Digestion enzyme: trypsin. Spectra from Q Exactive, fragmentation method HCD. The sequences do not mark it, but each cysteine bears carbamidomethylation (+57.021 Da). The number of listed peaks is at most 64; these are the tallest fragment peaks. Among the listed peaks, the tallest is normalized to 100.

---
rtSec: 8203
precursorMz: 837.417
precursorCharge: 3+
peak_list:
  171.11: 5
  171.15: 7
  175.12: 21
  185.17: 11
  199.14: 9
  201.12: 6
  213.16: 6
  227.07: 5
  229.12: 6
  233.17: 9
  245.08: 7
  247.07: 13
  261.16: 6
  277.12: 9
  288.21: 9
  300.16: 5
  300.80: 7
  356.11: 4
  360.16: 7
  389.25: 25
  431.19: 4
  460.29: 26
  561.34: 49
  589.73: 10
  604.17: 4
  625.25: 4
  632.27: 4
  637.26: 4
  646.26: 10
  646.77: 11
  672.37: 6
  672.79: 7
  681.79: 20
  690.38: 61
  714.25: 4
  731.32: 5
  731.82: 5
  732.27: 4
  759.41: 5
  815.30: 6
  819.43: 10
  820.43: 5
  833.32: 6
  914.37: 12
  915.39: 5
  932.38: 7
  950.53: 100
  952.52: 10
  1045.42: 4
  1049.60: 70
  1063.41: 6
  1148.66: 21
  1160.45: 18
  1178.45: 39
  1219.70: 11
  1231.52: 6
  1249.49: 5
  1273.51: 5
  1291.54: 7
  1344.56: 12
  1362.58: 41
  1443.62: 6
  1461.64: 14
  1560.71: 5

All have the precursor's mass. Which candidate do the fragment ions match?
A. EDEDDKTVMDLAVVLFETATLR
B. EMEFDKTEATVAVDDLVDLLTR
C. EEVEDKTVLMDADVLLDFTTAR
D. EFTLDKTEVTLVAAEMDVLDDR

A
The number of matched b and y ions is 25 for A, 2 for B, 1 for C and 2 for D.

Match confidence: 0.99
Assignments:
950.53  y8
1049.60  y9
690.38  y6
561.34  y5
1362.58  b12
1178.45  b10
460.29  y4
389.25  y3
175.12  y1
1148.66  y10
681.79  b12++
1160.45  b10-H2O
1461.64  b13
247.07  internal MD
1344.56  b12-H2O
914.37  b8-H2O
646.77  b11++ iso1
1219.70  y11
185.17  internal VL-CO
646.26  b11++
819.43  y7-H2O
589.73  b10++
288.21  y2
277.12  internal FE
199.14  internal VV
233.17  internal LF-CO
932.38  b8
672.79  b12-H2O++
1291.54  b11
360.16  internal MDL
245.08  b2
171.15  internal VV-CO
833.32  b7
1063.41  b9
672.37  y6-H2O
213.16  internal VL
201.12  internal TV
815.30  b7-H2O
1443.62  b13-H2O
229.12  internal DL
261.16  internal LF
1560.71  b14
1273.51  b11-H2O
731.82  b13++ iso1
731.32  b13++
171.11  internal AV
300.16  internal DLA
820.43  y7-NH3
227.07  b2-H2O
356.11  b3-H2O
1045.42  b9-H2O
714.25  b6-H2O
637.26  b11-H2O++
604.17  b5
431.19  internal MDLA
732.27  b6